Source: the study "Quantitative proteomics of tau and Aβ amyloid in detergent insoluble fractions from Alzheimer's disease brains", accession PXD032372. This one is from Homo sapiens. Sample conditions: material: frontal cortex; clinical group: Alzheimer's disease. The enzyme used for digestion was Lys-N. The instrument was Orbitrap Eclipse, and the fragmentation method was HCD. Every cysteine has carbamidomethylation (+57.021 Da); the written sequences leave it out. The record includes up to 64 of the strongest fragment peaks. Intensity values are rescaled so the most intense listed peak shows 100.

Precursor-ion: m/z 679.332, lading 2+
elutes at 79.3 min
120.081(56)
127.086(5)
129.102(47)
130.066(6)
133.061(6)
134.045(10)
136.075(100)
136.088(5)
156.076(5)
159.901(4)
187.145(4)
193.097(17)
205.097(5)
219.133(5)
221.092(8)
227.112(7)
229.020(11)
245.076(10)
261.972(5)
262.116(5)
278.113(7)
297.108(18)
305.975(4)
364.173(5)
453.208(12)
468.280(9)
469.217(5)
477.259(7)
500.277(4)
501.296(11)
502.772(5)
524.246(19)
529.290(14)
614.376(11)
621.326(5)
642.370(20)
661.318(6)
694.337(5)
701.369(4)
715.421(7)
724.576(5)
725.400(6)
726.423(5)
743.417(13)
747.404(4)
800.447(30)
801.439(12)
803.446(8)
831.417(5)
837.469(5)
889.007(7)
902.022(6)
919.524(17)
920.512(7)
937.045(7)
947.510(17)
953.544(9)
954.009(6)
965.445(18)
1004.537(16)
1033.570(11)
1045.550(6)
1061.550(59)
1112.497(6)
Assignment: RCLVLTGFGGYD (99%)
Mods: only the fixed ones | Molecular formula: C60H92N16O18S | Theoretical neutral mass: 1356.6496 Da | Protein match: Synaptic vesicle membrane protein VAT-1 homolog (VAT1, Q99536) | Protein positions: 49-60 | Observed mass: 1356.649 Da | Termini: one end was not made by the enzyme
Interpreted peaks:
120.081(56) = immonium F
127.086(5) = ?
129.102(47) = ?
130.066(6) = ?
133.061(6) = ?
134.045(10) = y1
136.075(100) = immonium Y
136.088(5) = ?
156.076(5) = ?
159.901(4) = ?
187.145(4) = ?
193.097(17) = internal GY-CO
205.097(5) = internal GF
219.133(5) = ?
221.092(8) = internal GY
227.112(7) = ?
229.020(11) = ?
245.076(10) = ?
261.972(5) = ?
262.116(5) = internal GFG
278.113(7) = internal GGY
297.108(18) = y2
305.975(4) = ?
364.173(5) = ?
453.208(12) = ?
468.280(9) = ?
469.217(5) = ?
477.259(7) = ?
500.277(4) = ?
501.296(11) = a4
502.772(5) = b9²⁺
524.246(19) = ?
529.290(14) = b4
614.376(11) = a5
621.326(5) = ?
642.370(20) = b5
661.318(6) = ?
694.337(5) = ?
701.369(4) = ?
715.421(7) = ?
724.576(5) = ?
725.400(6) = b6-H2O
726.423(5) = ?
743.417(13) = b6
747.404(4) = ?
800.447(30) = b7
801.439(12) = ?
803.446(8) = ?
831.417(5) = ?
837.469(5) = ?
889.007(7) = ?
902.022(6) = ?
919.524(17) = ?
920.512(7) = ?
937.045(7) = ?
947.510(17) = b8
953.544(9) = ?
954.009(6) = ?
965.445(18) = ?
1004.537(16) = b9
1033.570(11) = ?
1045.550(6) = ?
1061.550(59) = b10
1112.497(6) = ?